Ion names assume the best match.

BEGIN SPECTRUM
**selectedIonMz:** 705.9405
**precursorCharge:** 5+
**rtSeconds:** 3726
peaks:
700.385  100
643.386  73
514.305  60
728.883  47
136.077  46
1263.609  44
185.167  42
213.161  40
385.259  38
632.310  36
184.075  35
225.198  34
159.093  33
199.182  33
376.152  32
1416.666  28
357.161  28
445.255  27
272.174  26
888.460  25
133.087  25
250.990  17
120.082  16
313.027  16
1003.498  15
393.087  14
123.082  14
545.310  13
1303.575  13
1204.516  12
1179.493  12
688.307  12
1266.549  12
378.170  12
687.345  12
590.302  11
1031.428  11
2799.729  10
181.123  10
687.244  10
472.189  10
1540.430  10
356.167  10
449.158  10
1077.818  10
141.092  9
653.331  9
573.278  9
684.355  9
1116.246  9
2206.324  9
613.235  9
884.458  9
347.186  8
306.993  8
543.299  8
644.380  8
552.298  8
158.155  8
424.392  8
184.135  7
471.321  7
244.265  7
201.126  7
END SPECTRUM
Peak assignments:
272.17  y2 +PR
385.26  y3 +L
514.31  y4 +E
700.39  y5 +W
888.46  y7 +ST
1003.50  y8 +D
1263.61  y10 +PY
632.31  y10²⁺
213.16  b2 +VI
1303.58  b12
1416.67  b13 +I
684.36  b7-H2O
185.17  a2
357.16  int PMQ
376.15  int PYD
378.17  int YVD
472.19  int DPMQ
136.08  imm(Y)
159.09  imm(W)
Assignment: VIESVSSDGHEYIYVDPMQLPYDSTWELPR
Confidence in the match: fairly high
Competing matches: none found
Modified residues: none; Matched intensity: 49%; Bond coverage: 10 of 29; Protein match: Platelet-derived growth factor receptor beta (PDGFRB, P09619); Taxon: Homo sapiens; Neutral mass: 3524.666 Da

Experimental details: The sample originates from Homo sapiens. Protease for the digest: trypsin. Fragmentation: HCD.